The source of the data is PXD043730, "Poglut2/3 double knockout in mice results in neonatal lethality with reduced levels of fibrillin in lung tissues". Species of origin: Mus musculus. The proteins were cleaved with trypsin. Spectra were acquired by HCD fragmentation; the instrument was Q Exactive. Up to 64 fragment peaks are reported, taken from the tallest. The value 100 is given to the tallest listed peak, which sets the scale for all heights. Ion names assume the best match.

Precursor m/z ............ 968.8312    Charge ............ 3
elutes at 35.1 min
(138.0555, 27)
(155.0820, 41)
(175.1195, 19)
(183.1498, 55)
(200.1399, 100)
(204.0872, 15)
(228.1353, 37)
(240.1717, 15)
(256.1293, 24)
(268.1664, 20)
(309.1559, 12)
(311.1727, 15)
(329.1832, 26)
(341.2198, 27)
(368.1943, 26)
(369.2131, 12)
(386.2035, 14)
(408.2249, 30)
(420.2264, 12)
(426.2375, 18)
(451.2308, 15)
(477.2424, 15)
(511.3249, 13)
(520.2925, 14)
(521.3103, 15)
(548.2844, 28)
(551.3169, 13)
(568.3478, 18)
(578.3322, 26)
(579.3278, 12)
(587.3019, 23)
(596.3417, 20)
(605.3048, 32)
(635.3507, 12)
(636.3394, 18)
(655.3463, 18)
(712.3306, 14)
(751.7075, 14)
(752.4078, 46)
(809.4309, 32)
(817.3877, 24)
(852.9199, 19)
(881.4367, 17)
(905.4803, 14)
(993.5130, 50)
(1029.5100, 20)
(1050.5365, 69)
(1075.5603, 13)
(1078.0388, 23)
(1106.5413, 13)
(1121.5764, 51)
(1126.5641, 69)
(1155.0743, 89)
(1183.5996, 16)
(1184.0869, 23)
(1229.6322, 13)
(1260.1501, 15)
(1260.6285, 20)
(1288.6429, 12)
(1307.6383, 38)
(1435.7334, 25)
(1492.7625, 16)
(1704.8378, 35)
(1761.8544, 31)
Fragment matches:
m/z 155.0820: internal-GP
m/z 175.1195: y_1
m/z 200.1399: a_2
m/z 228.1353: b_2
m/z 256.1293: internal-TGP
m/z 268.1664: internal-GPI
m/z 309.1559: internal-GPPG
m/z 311.1727: b_3-H2O
m/z 329.1832: b_3
m/z 368.1943: b_4-H2O
m/z 369.2131: internal-LTGP
m/z 386.2035: b_4
m/z 420.2264: internal-PPGPA
m/z 451.2308: internal-PGPAGA
m/z 568.3478: a_6
m/z 578.3322: b_6-H2O
m/z 596.3417: b_6
m/z 635.3507: b_7-H2O
m/z 655.3463: y_7
m/z 752.4078: y_8
m/z 809.4309: y_9
m/z 852.9199: y_19^2+
m/z 993.5130: y_11
m/z 1029.5100: y_24^2+
m/z 1050.5365: y_12
m/z 1078.0388: y_25^2+
m/z 1121.5764: y_13
m/z 1126.5641: y_26^2+
m/z 1155.0743: y_27^2+
m/z 1260.1501: y_29^2+
m/z 1288.6429: y_30^2+
m/z 1307.6383: y_15
m/z 1435.7334: y_16
m/z 1704.8378: y_19
Leading candidate: (cam)-GLTGPIGPPGPAGAPGDKGEAGPSGPPGPTGAR
Assignment confidence: 60%
Neutral mass: 2903.472 Da